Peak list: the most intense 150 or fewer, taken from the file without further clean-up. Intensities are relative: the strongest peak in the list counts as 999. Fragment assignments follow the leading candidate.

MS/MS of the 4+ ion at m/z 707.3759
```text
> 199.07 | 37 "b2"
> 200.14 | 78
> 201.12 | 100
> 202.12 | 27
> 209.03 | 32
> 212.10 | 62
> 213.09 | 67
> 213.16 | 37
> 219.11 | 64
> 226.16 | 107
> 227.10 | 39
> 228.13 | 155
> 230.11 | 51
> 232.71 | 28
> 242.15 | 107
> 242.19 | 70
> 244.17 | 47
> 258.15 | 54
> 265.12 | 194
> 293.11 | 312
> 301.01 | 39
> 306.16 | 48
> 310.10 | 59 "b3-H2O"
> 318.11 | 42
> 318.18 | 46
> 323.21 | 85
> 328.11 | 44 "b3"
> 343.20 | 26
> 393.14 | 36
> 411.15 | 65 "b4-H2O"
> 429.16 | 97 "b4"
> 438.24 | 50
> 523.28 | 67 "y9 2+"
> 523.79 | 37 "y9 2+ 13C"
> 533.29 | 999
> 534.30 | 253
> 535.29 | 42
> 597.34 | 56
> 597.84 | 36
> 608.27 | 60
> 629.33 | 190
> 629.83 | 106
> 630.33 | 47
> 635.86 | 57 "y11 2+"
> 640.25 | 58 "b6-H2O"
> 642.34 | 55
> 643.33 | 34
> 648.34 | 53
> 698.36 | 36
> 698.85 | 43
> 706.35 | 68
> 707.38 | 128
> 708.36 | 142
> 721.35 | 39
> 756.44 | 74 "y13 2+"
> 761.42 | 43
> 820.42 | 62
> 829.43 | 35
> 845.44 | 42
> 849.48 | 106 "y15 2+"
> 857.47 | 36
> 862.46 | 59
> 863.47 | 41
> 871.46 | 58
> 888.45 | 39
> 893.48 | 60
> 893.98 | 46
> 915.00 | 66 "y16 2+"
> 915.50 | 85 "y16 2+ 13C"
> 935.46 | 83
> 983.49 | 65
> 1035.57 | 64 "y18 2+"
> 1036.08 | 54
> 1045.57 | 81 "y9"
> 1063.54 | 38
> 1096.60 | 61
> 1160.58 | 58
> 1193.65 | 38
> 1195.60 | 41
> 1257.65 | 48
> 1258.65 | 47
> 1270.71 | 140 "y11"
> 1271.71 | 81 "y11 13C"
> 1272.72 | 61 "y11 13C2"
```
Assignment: [Gln->pyro-Glu]-QSETQTVLQMADLKPKPATEESKKR (90%)
Molecular formula: C120H204N34O42S
Calculated monoisotopic mass: 2825.4593 Da
Mass error: +5.4 ppm
Cleavages seen: 9 of 24
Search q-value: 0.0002
Measured neutral mass: 2825.474 Da
Residues whose order the peaks leave open: Q1-S2, Q5-V7, L8-Q9, A11-D12, L13-K14, P15-K16, P17-R25

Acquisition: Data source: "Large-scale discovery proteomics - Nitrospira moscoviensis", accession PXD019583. The sample was prepared from Nitrospira moscoviensis. Conditions of this sample: strain: M-1; genome: NZ_CP011801.1; material: cells; medium: NOB mineral salts medium with nitrite; setting: membrane bioreactor, steady state; extract: membrane protein fraction (DDM solubilised). The digesting enzyme was trypsin. Mass spectrometer: Q Exactive.